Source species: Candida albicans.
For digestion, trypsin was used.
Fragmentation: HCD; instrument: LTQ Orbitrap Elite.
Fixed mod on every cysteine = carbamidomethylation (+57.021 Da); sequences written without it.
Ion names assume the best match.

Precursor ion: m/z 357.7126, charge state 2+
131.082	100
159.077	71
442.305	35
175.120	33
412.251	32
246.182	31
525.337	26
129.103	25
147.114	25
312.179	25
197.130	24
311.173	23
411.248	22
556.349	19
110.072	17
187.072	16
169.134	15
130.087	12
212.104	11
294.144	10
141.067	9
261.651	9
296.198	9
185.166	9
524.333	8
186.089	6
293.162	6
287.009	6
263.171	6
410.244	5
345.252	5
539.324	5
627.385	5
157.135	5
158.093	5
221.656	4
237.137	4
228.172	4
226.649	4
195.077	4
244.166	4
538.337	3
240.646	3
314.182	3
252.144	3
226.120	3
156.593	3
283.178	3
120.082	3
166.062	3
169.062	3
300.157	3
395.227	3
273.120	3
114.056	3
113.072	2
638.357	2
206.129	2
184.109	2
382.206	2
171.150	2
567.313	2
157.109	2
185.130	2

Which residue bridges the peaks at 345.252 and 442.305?
A difference of 97.053 is observed; it matches proline (P), residue mass 97.053.

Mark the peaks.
[(147.114, "y1+ +K"), (246.182, "y2+ +V"), (345.252, "y3+ +V"), (442.305, "y4+ +P"), (221.656, "y4++"), (556.349, "y5+ +N"), (627.385, "y6+ +A"), (159.077, "b2+ +SA"), (273.120, "b3+ +N"), (129.103, "y1-H2O+"), (130.087, "y1-NH3+"), (228.172, "y2-H2O+"), (539.324, "y5-NH3+"), (141.067, "b2-H2O+"), (131.082, "a2+"), (158.093, "internal AN-CO"), (169.134, "internal PV-CO"), (184.109, "internal NP-CO"), (186.089, "internal AN"), (197.130, "internal PV"), (212.104, "internal NP"), (296.198, "internal PVV"), (311.173, "internal NPV"), (410.244, "internal NPVV")]

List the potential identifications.
SANPVVK 99%